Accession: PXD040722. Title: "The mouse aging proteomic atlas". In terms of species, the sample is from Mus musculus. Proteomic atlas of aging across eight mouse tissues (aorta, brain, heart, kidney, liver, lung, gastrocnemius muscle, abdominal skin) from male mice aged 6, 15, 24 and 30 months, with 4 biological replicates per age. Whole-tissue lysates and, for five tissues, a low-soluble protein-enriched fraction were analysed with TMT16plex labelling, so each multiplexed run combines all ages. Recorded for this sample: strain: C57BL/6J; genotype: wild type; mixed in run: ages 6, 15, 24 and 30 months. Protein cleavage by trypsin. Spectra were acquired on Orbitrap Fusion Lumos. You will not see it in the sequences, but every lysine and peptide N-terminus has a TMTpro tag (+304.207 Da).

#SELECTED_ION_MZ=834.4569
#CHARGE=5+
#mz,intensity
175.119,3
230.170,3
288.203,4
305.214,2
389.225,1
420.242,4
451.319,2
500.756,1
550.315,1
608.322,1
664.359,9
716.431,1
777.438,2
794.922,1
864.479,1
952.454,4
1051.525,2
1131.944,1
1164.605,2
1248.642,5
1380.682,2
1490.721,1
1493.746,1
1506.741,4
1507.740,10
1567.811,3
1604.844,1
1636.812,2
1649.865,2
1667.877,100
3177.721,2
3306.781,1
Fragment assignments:
451.319,y_1 +K
550.315,b_3 +TGS
664.359,b_4 +N
777.438,b_5 +I
864.479,b_6 +S
1380.682,b_12
305.214,whole tag
Peptide call: TGSNISGASSDVSLDEQYKHQLEETKK (0.60)
Neutral mass: 4167.248 Da